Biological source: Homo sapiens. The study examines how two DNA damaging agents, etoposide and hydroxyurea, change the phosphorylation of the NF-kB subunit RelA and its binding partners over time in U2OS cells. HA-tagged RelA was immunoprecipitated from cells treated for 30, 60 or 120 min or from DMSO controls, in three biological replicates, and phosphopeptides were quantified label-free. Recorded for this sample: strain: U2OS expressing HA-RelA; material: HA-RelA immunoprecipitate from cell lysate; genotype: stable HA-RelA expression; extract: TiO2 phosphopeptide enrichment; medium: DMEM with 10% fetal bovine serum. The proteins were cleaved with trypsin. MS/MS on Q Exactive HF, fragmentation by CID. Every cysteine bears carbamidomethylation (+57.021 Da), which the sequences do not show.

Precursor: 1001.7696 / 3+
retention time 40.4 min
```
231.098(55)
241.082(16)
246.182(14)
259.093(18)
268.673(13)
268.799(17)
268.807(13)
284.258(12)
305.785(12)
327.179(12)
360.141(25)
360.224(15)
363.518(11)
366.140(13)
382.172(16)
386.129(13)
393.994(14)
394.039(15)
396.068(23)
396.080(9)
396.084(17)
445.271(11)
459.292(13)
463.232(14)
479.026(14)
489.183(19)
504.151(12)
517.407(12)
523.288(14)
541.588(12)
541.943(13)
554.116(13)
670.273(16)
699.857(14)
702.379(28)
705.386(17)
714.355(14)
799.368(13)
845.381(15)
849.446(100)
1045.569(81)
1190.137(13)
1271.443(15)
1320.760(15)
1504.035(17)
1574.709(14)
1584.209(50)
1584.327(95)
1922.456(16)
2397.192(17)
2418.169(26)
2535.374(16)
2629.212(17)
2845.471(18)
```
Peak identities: 246.182 (y(2)), 360.224 (y(3)), 459.292 (y(4)), 702.379 (y(6)), 849.446 (y(7)), 1045.569 (y(9)), 523.288 (y(9)^2+), 231.098 (b(2)), 360.141 (b(3)), 489.183 (b(4))
Candidate: TEEEPVSGSSGSWDQS(ph)SQPVFENVNVK, 35%; alternatively TEEEPVSGSSGSWDQSS(ph)QPVFENVNVK, 20%; alternatively TEEEPVS(ph)GSSGSWDQSSQPVFENVNVK, 10%; alternatively TEEEPVSGS(ph)SGSWDQSSQPVFENVNVK, 10%; alternatively anything else, 25%
Observed mass: 3002.287 Da